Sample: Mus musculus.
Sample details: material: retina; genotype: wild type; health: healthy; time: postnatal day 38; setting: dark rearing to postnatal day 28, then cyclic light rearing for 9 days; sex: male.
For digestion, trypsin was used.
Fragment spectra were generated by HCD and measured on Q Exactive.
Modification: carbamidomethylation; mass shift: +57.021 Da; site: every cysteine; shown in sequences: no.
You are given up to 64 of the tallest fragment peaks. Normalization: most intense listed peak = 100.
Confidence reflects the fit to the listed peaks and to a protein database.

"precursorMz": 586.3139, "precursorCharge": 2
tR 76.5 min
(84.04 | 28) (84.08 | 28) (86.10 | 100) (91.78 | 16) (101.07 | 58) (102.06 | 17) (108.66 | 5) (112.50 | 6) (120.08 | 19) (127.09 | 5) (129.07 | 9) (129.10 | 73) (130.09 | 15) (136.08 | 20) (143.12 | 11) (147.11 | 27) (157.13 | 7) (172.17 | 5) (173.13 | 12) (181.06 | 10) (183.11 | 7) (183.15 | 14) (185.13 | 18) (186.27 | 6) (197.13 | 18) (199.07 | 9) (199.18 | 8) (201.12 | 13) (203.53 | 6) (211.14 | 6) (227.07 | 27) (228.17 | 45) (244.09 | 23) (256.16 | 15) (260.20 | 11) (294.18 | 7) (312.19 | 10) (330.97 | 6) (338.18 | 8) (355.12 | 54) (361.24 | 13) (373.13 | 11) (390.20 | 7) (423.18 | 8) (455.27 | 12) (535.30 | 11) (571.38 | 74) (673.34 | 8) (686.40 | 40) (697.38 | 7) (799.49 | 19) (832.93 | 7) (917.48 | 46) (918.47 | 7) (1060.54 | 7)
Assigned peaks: 147.11 [y1 +K], 260.20 [y2 +L], 361.24 [y3 +T], 571.38 [y5 +PL], 686.40 [y6 +D], 799.49 [y7 +I], 373.13 [b3 +EDQ], 129.10 [y1-H2O], 130.09 [y1-NH3], 455.27 [y8-H2O^2+], 227.07 [b2-H2O], 355.12 [b3-H2O], 102.06 [a1], 294.18 [internal-PLT-H2O], 312.19 [internal-PLT], 84.04 [imm(E-H2O)], 84.08 [imm(K-NH3)], 86.10 [imm(L/I)], 101.07 [imm(Q)]
Proposed peptide: EDQIDPLTLK
Match probability: 99%
Modifications: none
Formula: C51H86N12O19
Monoisotopic mass: 1170.6132 Da
Explained intensity: 59%
Bonds covered: 6 of 9
Source protein: BBSome complex member BBS1 (Bbs1, Q3V3N7)
Residues: 144-153
Taxon: Mus musculus
Order taken from the database: E1-Q3, P6-L7